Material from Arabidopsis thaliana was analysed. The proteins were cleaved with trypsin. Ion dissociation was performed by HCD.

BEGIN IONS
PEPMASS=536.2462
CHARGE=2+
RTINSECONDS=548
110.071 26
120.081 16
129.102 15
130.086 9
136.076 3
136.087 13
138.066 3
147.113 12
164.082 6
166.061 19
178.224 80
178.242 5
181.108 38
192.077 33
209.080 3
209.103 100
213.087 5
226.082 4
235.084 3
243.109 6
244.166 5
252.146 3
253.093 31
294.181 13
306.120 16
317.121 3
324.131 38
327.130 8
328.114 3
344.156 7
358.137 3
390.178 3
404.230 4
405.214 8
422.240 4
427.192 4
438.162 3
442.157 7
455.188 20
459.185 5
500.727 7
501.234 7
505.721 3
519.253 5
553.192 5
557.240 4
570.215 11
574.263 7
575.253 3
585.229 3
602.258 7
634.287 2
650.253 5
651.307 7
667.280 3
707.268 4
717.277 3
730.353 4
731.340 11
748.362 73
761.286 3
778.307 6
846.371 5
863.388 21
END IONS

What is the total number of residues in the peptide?
Length: 9 residues.

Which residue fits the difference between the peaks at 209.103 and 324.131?
Between the peaks lies a gap of 115.028, matching aspartate (D), for which the residue mass is 115.027.

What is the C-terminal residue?
Lysine (K).

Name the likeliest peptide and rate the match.
AHDPDNQFK
ID confidence: 99%

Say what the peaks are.
147.113 y1; 294.181 y2; 422.240 y3; 651.307 y5; 748.362 y6; 863.388 y7; 500.727 y8^2+; 209.103 b2; 324.131 b3; 650.253 b6; 778.307 b7; 129.102 y1-18; 130.086 y1-17; 404.230 y3-18; 405.214 y3-17; 519.253 y4-17; 634.287 y5-17; 730.353 y6-18; 731.340 y6-17; 306.120 b3-18; 761.286 b7-17; 181.108 a2; 213.087 internal DP; 243.109 internal NQ; 253.093 internal HD; 327.130 internal PDN; 328.114 internal DPD; 358.137 internal DNQ; 390.178 internal NQF; 442.157 internal DPDN; 455.188 internal PDNQ; 602.258 internal PDNQF; 110.071 immonium H; 120.081 immonium F

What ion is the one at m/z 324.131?
You are looking at b3 at m/z 324.131, which corresponds to the first 3 residues (AHD), charge 1+.

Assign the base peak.
m/z 209.103 represents b2, namely the first 2 residues (AH), charge 1+.

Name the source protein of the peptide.
Small ribosomal subunit protein uS17c (RPS17, P16180), residues 91 to 99 (other genes whose proteins hold it: 1).